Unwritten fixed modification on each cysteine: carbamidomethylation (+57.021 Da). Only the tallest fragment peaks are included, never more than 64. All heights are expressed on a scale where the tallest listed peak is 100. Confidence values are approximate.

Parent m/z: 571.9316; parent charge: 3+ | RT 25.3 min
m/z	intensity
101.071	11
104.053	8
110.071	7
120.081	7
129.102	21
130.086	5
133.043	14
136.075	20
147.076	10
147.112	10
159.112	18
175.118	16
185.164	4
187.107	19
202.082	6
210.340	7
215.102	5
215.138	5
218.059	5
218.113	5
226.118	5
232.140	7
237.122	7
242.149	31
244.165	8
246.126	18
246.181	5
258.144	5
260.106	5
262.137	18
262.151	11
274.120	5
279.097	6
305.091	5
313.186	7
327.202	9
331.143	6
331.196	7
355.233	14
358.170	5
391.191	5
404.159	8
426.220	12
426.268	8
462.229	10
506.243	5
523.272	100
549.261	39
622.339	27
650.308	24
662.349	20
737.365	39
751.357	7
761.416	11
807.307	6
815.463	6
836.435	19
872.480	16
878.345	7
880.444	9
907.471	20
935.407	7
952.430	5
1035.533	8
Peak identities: y1 = 175.12, y2 = 232.14, y4 = 426.22, y5 = 523.27, y5(2+) = 262.14, y6 = 622.34, y7 = 737.37, y8 = 836.44, y9 = 907.47, y10 = 1035.53, b2 = 187.11, b4 = 404.16, b8 = 807.31, b9 = 878.35, y5-NH3 = 506.24, b3-H2O = 226.12, a2 = 159.11, internal VD = 215.10, internal GC = 218.06, internal MQ = 260.11, internal SGC = 305.09, internal MQA = 331.14, imm Q = 101.07, imm M = 104.05, imm H = 110.07, imm C(cam) = 133.04
Peptide candidates:
#1 VSGCGSMQAVDVPGHGR (0.99)
Formula: C68H112N24O24S2; Theoretical neutral mass: 1712.7723 Da; Mass error: +0.4 ppm; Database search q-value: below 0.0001; Source protein: Trichohyalin-like (LOC116294146, A0A6P8HY01); Neutral mass: 1712.773 Da

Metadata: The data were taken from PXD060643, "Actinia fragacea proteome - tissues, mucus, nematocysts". The sample material stems from Actinia fragacea. Sample conditions: material: nematocysts; extract: SDT buffer protein extract, trypsin digest. The enzyme used for digestion was trypsin. Instrument: Q Exactive HF.